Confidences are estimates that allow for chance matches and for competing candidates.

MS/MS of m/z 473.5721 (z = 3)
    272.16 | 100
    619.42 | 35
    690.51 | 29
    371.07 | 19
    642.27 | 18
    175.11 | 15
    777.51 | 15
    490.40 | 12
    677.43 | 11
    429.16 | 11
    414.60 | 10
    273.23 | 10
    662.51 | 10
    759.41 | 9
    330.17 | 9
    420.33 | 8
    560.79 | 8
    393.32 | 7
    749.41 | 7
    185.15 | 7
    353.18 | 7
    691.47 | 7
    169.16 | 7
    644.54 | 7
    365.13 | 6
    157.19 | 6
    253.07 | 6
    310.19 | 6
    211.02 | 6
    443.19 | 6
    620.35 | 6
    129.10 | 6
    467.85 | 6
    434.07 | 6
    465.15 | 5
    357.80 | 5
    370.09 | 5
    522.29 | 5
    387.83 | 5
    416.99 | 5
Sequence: RAVYEASPASDPR, 99%
Modifications: none | Elemental formula: C60H95N19O21 | Monoisotopic mass: 1417.6950 Da | Mass error: -0.4 ppm | Intensity explained: 57% | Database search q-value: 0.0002 | Measured neutral mass: 1417.694 Da
What each peak is: 157.19 -> y1-H2O; 175.11 -> y1; 272.16 -> y2; 429.16 -> b8-H2O 2+ or b8-NH3 2+; 467.85 -> parent-H2O 3+; 490.40 -> b4; 619.42 -> b5; 620.35 -> b5 13C; 642.27 -> y6; 690.51 -> b6; 691.47 -> b6 13C; 759.41 -> b7-H2O; 777.51 -> b7

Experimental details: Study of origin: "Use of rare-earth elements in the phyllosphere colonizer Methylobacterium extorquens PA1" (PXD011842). Sample origin: Methylorubrum extorquens PA1. Recorded for this sample: strain: PA1; material: bacterial cells. The proteins underwent trypsin digestion. Mass spectrometer Orbitrap Fusion, fragmentation HCD. Fragment masses are of low resolution, good to about 0.5 m/z.